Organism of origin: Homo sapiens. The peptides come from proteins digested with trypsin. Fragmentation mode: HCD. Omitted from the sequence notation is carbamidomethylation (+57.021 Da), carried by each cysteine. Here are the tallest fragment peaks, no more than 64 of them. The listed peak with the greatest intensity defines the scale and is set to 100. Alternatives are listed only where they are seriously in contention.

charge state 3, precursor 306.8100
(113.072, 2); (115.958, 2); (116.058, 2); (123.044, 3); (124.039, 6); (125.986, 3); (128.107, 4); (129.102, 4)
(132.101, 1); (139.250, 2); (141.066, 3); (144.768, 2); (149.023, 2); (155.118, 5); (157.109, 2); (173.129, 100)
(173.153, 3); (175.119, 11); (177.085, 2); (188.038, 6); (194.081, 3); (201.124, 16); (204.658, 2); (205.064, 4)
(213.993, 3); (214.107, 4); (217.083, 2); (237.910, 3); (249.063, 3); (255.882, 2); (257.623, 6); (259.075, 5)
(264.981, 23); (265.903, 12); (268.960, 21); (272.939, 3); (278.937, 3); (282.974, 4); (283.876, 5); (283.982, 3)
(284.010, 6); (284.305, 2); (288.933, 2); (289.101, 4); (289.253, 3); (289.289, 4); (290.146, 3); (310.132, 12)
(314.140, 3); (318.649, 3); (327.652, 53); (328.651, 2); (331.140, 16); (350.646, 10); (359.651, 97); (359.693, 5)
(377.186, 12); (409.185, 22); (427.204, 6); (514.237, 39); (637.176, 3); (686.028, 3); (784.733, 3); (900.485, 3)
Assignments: a2 at 173.13, y6²⁺ at 359.65, y6-CH4SO²⁺ at 327.65, y4 at 514.24, y7²⁺ at 409.19, b2 at 201.12, y5²⁺ at 331.14, y7-CH4SO²⁺ at 377.19, y1 at 175.12, y6-H2O²⁺ at 350.65, y3 at 427.20, y4²⁺ at 257.62, internal GM(+15.99) at 205.06, y3²⁺ at 214.11, y2 at 290.15, y1-H2O at 157.11
Proposed sequence: TVGM(+15.99)SHDR (0.99)
Modifications: oxidation on M4; Formula: C35H59N13O14S; Error: +6.1 ppm; Bond coverage: 7 of 7; Protein match: Transmembrane emp24 domain-containing protein 6 (TMED6, Q8WW62); Taxon: Homo sapiens; Measured neutral mass: 917.408 Da